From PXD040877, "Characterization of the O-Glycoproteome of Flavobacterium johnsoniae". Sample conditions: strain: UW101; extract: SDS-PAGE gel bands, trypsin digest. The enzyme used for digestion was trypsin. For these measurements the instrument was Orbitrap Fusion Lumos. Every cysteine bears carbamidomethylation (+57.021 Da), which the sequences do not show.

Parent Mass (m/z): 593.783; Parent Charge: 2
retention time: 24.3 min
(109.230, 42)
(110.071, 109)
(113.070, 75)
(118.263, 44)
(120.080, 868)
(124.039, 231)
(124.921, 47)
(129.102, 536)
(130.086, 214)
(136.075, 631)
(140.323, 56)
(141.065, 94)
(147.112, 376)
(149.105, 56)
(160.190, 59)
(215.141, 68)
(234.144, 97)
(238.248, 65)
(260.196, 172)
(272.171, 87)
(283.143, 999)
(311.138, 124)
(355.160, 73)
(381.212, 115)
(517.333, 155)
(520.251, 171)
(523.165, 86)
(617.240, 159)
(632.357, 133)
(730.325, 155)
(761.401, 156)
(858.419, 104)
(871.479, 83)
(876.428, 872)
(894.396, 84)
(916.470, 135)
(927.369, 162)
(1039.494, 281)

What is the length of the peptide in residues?
9 amino acid residues.

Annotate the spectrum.
147.112,y_1
260.196,y_2
517.333,y_4
632.357,y_5
761.401,y_6
876.428,y_7
1039.494,y_8
520.251,y_8++
311.138,b_2
927.369,b_7
129.102,y_1-H2O
130.086,y_1-NH3
858.419,y_7-H2O
283.143,a_2
523.165,internal YDED
120.080,imm. F
136.075,imm. Y

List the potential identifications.
1. FYDEDKEIK, probability 99%

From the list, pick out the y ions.
y1, y2, y4, y5, y6, y7 and y8.

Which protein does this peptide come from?
Virion core protein (Lumpy skin disease virus)-like protein (Fjoh_4677, A5FAU3), residues 23 to 31.

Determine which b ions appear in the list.
b2 and b7.

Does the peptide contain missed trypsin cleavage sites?
The sequence shows 1: after K6.